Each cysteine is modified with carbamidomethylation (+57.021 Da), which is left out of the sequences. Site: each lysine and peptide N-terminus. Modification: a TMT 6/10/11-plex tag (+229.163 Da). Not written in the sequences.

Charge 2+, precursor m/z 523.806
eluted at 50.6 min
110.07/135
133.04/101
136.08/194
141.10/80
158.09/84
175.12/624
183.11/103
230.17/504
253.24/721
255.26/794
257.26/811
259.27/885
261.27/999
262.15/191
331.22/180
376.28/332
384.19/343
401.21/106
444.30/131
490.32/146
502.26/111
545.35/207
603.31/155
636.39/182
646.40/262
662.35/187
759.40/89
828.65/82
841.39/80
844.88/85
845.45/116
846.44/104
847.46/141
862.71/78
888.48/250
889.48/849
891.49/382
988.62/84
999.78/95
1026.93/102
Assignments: 175.12 = y_1 +R | 401.21 = y_3 +PE | 502.26 = y_4 +T | 603.31 = y_5 +T | 331.22 = b_1 +T | 444.30 = b_2 +I | 545.35 = b_3 +T | 646.40 = b_4 +T | 158.09 = y_1-NH3 | 384.19 = y_3-NH3 | 230.17 = tag ion
Peptide call: TITTPER
Probability: 98%
Modified residues: only the fixed ones
Elemental formula: C42[13C]4H80N11[15N]O15
Theoretical neutral mass: 1045.5971 Da
Cleavages seen: 5 of 6
Source protein: Na(+)/H(+) exchange regulatory cofactor NHE-RF1 (MGAL_10B090183, A0A8B6EU84)
Neutral mass: 1045.597 Da
Residues the ladder does not order: P5-E6

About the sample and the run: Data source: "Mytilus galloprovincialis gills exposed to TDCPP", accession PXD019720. Source organism: Mytilus galloprovincialis. Recorded for this sample: run type: fraction series; material: gills; mixed conditions: control, solvent control (acetone) and TDCPP 10 µg/L at 7 and 28 days; extract: high pH reversed-phase peptide fraction; fraction: fraction 2. The peptides come from proteins digested with trypsin. Note that the instrument was LTQ Orbitrap Elite.